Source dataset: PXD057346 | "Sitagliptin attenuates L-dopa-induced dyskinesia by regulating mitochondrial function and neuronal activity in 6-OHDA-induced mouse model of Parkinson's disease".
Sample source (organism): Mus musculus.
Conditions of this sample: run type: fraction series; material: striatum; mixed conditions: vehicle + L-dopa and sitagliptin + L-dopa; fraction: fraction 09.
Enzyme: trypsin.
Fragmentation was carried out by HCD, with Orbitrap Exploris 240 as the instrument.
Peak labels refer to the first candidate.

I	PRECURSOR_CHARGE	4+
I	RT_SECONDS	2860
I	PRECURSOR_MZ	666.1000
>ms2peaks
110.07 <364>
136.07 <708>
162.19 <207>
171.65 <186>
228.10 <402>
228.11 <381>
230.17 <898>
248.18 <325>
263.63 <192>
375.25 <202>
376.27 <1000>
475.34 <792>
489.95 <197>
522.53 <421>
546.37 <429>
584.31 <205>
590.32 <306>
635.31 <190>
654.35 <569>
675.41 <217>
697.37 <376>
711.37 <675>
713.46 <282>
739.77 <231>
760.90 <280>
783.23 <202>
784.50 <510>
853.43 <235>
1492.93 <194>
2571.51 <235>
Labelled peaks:
376.27,y1
475.34,y2
546.37,y3
675.41,y4
713.46,b4
784.50,b5
590.32,b8++
654.35,b9++
711.37,b10++
760.90,b11++
110.07,Imm-H
136.07,Imm-Y
230.17,cleaved tag
Interpretation: K[+229.1629]LLEAHEEQNVDSYTEAVK[+229.1629]
Posterior probability: 60%
Competing matches: [+229.1629]-KLLEAHEEQNVDSYTEAVK[+229.1629] (35%)
Observed mass: 2660.371 Da